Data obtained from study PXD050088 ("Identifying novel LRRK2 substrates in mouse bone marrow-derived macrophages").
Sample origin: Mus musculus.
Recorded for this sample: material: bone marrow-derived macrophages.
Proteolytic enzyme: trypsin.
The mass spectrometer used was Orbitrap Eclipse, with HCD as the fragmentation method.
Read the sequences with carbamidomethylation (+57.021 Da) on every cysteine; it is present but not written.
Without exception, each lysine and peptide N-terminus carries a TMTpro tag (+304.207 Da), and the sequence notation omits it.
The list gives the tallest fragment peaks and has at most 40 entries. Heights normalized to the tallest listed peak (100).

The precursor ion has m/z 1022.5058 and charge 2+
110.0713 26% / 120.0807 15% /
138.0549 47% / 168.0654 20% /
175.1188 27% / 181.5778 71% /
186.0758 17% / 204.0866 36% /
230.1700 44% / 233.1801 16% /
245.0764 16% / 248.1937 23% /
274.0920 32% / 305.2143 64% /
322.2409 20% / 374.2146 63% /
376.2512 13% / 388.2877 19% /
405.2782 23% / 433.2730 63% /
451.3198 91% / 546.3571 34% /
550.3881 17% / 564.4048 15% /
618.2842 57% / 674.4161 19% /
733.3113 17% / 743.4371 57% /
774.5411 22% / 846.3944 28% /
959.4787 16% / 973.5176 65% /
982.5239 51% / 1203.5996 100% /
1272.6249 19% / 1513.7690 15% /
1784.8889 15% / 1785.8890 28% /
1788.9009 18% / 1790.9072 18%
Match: QLQS(ph)PFILDEDQAR
Assignment confidence: confident, 99%
Calculated monoisotopic mass: 2042.9999 Da
Explained intensity: 51%
Bond coverage: 10 of 13
Source protein: UDP-N-acetylhexosamine pyrophosphorylase-like protein 1 (Uap1l1, Q3TW96)
Position in protein: 487-500
Interpreted peaks: 120.0807 is F immonium; 175.1188 is y(1); 245.0764 is DE internal; 305.2143 is tag ion; 374.2146 is y(3); 405.2782 is a(1); 433.2730 is b(1); 546.3571 is b(2); 618.2842 is y(5); 674.4161 is b(3); 733.3113 is y(6); 743.4371 is b(4)-H3PO4; 846.3944 is y(7); 959.4787 is y(8); 973.5176 is parent-H3PO4²⁺; 1203.5996 is y(10); 1272.6249 is y(11)-H3PO4; 1513.7690 is y(13)-H3PO4